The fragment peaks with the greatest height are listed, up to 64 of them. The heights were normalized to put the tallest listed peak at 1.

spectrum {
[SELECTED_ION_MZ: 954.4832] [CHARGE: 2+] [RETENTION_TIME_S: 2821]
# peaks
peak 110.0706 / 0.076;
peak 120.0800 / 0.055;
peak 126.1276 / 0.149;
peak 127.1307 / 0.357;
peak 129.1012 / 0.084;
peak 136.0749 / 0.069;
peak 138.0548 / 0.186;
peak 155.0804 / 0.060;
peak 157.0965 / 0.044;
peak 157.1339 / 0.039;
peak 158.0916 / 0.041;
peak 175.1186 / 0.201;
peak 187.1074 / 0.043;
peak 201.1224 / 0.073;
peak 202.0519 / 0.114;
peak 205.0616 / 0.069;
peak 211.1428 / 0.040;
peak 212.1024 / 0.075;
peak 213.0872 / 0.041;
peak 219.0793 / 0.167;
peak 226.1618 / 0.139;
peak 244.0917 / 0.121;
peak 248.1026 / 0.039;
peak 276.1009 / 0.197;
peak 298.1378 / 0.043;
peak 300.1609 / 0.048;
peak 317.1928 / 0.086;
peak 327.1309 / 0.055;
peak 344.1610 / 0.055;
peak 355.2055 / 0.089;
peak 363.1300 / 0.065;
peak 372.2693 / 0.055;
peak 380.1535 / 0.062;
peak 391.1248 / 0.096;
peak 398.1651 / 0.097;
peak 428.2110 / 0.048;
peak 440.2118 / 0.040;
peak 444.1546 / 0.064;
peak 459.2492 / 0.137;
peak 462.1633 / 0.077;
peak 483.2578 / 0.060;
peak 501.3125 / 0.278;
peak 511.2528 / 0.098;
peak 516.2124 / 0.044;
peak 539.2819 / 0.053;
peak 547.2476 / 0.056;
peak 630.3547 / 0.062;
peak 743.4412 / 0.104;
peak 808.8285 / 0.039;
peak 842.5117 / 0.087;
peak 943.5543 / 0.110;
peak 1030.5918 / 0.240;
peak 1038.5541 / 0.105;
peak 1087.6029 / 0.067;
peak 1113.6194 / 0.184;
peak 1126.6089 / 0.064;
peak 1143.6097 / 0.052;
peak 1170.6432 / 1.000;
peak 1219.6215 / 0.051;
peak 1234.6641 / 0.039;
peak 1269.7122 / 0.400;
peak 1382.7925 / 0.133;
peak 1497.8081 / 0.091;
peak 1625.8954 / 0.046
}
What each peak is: 175.12 is y1, 317.19 is y3, 501.31 is y5, 630.35 is y6, 743.44 is y7, 842.51 is y8, 943.55 is y9, 1030.59 is y10, 219.08 is b2, 276.10 is b3, 462.16 is b5, 158.09 is y1-NH3, 1113.62 is y11-CH4SO, 1170.64 is y12-CH4SO, 1269.71 is y13-CH4SO, 1382.79 is y14-CH4SO, 155.08 is b2-CH4SO, 212.10 is b3-CH4SO, 398.17 is b5-CH4SO, 444.15 is b5-H2O, 511.25 is b6-CH4SO, 248.10 is a3, 244.09 is internal-GAD, 391.12 is internal-M[Oxidation]GAD
Likeliest peptide: AM[Oxidation]GADLVGM[Oxidation]STVLEAIAAR
ID confidence: 98%
Not ruled out: none in contention
Formula: C79H138N22O28S2; Precursor error: +1.4 ppm; Explained intensity: 57%; Cleavages seen: 11 of 18; Residues whose order the peaks leave open: A1-M2, A4-D5, L6-M9, A15-I16

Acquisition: Origin (species): Actinosynnema pretiosum. Mycelial lysate incubated with probe, UV 365 nm crosslinking, click to biotin-azide, streptavidin enrichment, on-bead trypsin digestion, TMT 126 (dead-YNE) / 127 (QG-YNE) labelling; nanoLC PepMap C18, Orbitrap Fusion Lumos. Sample conditions: strain: ATCC 31280; material: mycelium cell lysate; genotype: wild type; extract: photoaffinity probe pull-down, streptavidin enrichment; tmt mix: dead-YNE control probe (126) and QG-YNE AP-3 probe (127). Protein digestion was performed with trypsin. Measured on Orbitrap Fusion Lumos (HCD).